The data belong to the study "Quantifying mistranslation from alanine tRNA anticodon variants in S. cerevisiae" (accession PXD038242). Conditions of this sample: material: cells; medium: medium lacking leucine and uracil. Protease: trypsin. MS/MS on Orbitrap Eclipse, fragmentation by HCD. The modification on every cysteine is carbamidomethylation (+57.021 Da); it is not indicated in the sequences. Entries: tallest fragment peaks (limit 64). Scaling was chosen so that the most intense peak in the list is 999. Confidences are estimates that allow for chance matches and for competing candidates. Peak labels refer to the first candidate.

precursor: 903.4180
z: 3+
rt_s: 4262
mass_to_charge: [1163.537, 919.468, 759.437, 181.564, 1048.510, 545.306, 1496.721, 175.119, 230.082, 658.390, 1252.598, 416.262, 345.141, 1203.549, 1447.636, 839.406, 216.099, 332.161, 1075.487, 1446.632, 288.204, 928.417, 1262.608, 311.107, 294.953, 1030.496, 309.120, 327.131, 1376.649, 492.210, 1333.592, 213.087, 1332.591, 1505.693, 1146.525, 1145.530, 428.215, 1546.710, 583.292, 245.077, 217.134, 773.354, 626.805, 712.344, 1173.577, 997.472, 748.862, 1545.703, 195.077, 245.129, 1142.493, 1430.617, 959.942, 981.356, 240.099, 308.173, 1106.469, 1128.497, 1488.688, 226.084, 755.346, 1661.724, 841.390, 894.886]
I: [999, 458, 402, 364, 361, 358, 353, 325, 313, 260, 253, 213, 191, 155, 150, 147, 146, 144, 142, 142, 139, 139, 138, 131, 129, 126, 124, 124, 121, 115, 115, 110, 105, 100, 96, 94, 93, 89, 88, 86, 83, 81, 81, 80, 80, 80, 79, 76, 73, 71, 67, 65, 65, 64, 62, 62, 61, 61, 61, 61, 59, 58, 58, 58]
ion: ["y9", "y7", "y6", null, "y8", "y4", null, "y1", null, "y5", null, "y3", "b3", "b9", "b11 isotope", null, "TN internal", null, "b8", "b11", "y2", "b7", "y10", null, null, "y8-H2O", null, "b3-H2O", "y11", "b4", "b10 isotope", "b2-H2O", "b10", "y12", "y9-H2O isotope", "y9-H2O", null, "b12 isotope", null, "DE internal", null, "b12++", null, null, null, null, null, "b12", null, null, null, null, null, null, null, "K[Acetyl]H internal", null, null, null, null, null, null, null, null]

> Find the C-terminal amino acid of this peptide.
Arginine, R.

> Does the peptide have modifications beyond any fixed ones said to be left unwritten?
Yes. To report: acetylation on the N-terminus and acetylation on K6.

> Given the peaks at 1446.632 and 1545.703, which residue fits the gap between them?
The two peaks differ by 99.071; this matches valine (V), residue mass 99.068.

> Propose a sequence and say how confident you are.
{"[Acetyl]-STNFEK[Acetyl]HFQENVDECTLEQLR": "99%"}

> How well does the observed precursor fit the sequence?
A theoretical m/z of 903.4134 puts the error at +5.1 ppm.

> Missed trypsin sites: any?
No missed cleavages.

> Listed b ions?
b3, b4, b7, b8, b9, b10, b11 and b12.